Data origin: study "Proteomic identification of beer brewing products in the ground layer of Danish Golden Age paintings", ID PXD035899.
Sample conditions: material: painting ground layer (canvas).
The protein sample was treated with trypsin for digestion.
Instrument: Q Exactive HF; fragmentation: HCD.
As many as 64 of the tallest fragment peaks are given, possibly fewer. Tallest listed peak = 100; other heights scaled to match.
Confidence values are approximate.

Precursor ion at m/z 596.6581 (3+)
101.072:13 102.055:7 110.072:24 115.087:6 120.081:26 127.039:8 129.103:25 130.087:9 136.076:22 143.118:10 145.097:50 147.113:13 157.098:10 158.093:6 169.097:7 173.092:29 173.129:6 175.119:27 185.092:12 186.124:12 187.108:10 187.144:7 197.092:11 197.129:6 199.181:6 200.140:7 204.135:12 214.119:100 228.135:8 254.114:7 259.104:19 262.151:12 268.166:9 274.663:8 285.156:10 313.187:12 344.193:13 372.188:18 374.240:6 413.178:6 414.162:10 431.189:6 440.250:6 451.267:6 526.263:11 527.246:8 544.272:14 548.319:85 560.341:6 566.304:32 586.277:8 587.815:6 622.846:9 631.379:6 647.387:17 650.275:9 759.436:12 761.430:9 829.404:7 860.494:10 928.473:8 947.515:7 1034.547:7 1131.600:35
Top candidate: TASGNIIPSSTGAAK(+58.01)AVGK, 0.75
Precursor neutral mass: 1786.952 Da
Ions assigned:
m/z 129.103: y1-18
m/z 130.087: y1-17
m/z 145.097: a2
m/z 147.113: y1
m/z 173.092: b2
m/z 186.124: y2-18
m/z 187.108: y2-17
m/z 204.135: y2
m/z 228.135: int. AVG
m/z 259.104: int. SGN
m/z 285.156: int. GNI
m/z 372.188: int. SGNI
m/z 374.240: y4
m/z 413.178: b5-18
m/z 414.162: b5-17
m/z 431.189: b5
m/z 526.263: b6-18
m/z 527.246: b6-17
m/z 544.272: b6
m/z 560.341: y5
m/z 566.304: y12(2+)
m/z 622.846: y13(2+)
m/z 631.379: y6
m/z 759.436: y8
m/z 928.473: b10
m/z 947.515: y10
m/z 1034.547: y11
m/z 1131.600: y12